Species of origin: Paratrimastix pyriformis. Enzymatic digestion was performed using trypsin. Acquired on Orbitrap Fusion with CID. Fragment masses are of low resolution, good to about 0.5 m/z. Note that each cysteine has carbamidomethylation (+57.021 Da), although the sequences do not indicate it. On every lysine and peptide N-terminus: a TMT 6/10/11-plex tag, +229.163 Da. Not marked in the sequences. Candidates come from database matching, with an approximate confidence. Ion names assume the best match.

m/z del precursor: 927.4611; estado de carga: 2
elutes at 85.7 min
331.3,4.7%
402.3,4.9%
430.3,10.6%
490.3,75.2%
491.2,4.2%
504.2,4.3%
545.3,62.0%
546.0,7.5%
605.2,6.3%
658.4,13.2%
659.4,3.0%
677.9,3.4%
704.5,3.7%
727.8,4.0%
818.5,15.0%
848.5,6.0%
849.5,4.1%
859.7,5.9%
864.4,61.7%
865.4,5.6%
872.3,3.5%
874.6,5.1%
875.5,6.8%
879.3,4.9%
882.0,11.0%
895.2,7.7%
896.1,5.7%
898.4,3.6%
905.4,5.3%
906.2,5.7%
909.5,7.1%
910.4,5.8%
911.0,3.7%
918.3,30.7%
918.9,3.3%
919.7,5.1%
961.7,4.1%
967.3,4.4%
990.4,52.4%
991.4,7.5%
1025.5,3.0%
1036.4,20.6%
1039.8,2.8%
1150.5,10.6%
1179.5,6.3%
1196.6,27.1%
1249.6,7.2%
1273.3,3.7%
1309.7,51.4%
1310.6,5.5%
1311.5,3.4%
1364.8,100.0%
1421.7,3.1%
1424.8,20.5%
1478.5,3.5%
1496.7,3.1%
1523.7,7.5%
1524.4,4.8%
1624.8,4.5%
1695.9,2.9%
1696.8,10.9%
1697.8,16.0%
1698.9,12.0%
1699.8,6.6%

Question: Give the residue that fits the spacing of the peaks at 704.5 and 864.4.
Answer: For a gap of 159.9, the match is cysteine (C) with carbamidomethylation, with residue mass 160.0.

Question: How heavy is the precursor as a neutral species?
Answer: Result 1852.908 Da; calc: (m/z − 1.00728) × 2.

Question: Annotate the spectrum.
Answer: 490.3 [y3+ +GGK]; 605.2 [y4+ +D]; 704.5 [y5+ +V]; 864.4 [y6+ +C]; 1036.4 [y8+ +GD]; 1196.6 [y9+ +C]; 1309.7 [y10+ +L]; 1424.8 [y11+ +D]; 1523.7 [y12+ +V]; 331.3 [b1+ +T]; 430.3 [b2+ +V]; 545.3 [b3+ +D]; 658.4 [b4+ +L]; 818.5 [b5+ +C]; 875.5 [b6+ +G]; 990.4 [b7+ +D]; 1150.5 [b8+ +C]; 1249.6 [b9+ +V]; 1364.8 [b10+ +D]; 1421.7 [b11+ +G]; 1478.5 [b12+ +G]; 1179.5 [y9-NH3+]; 402.3 [a2+]; 918.3 [precursor-H2O++]; 491.2 [y3+ 13C]; 659.4 [b4+ 13C]; 865.4 [y6+ 13C]; 991.4 [b7+ 13C]; 1310.6 [y10+ 13C]

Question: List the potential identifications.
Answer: TVDLCGDCVDGGK
Confidence in the match: 99%
Other contenders: none found

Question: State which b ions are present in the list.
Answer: b1, b2, b3, b4, b5, b6, b7, b8, b9, b10, b11 and b12.